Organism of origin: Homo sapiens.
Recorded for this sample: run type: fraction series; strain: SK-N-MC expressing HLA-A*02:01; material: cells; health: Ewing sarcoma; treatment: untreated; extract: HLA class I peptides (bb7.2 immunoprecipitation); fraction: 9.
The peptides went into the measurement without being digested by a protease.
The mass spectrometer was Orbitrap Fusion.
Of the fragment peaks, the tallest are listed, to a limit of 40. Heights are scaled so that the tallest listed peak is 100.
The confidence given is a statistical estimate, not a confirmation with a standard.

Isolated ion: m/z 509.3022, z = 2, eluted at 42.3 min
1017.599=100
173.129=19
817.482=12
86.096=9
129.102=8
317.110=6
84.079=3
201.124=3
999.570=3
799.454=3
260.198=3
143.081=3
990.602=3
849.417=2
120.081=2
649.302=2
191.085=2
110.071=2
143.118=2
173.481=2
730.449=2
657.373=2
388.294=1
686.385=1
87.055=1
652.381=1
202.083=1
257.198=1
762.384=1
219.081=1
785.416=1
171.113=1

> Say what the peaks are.
mz,ion
260.198,y2 +KL
388.294,y3 +K
730.449,y6 +NDI
817.482,y7 +S
201.124,b2 +SL
173.129,a2
1017.599,p
317.110,int(SND)
86.096,L/I immonium
87.055,N immonium

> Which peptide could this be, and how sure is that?
SLSNDIKKL (confidence 98%)

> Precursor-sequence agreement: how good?
Error in ppm: +3.2 (calculated m/z 509.3006).